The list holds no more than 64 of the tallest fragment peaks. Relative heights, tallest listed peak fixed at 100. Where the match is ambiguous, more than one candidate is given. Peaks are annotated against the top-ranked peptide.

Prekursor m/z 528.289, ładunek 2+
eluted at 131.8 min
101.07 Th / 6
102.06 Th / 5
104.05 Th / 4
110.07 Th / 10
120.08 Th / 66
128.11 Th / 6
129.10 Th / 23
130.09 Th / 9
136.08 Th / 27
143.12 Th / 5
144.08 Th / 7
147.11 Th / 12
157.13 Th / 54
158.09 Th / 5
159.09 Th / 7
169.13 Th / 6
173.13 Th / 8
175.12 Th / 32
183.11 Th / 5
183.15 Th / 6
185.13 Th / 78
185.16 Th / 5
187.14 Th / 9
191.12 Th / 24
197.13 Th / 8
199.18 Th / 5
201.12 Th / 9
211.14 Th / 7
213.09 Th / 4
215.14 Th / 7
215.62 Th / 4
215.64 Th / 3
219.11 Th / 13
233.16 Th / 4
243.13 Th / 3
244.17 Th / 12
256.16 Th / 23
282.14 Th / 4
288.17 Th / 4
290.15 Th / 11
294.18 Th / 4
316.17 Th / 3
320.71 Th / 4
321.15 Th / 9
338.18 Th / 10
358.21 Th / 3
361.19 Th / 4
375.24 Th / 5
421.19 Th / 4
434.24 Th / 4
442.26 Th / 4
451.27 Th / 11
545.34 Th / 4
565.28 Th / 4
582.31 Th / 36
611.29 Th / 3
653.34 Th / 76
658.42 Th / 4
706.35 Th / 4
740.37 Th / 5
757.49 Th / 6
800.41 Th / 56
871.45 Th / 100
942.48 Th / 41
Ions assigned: 104.05 Imm-M, 120.08 Imm-F, 136.08 Imm-Y, 157.13 a2, 158.09 y1-NH3, 175.12 y1, 185.13 b2, 191.12 int. AF-CO, 219.11 int. AF, 256.16 b3, 290.15 int. AAF, 316.17 int. AML, 321.15 y2-NH3, 338.18 y2, 361.19 int. AAFA, 421.19 int. AFAM, 434.24 y3-NH3, 451.27 y3, 565.28 y4-NH3, 582.31 y4, 653.34 y5, 800.41 y6, 871.45 y7, 942.48 y8
Candidates: {"IAAFAMLYR": "almost certain"}
Modified residues: none | Formula: C50H78N12O11S | Calculated mass: 1054.5634 Da | Bond coverage: 8 of 8 | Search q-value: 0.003 | Observed mass: 1054.563 Da | Order not shown by the fragments: none

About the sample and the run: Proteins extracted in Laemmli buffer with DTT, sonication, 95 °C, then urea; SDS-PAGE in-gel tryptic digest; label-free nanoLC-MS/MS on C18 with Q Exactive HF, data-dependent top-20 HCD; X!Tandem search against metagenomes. Sample details: organism: microbial mat metagenome (Epsilon- and Gammaproteobacteria); material: filamentous microbial biofilm; setting: shallow-water marine gas vent, about 3 m depth; extract: total protein, Laemmli buffer and urea, in-gel trypsin digest; method: label-free nanoLC-MS/MS, C18, Q Exactive HF, data-dependent acquisition. Proteins were subjected to digestion with trypsin.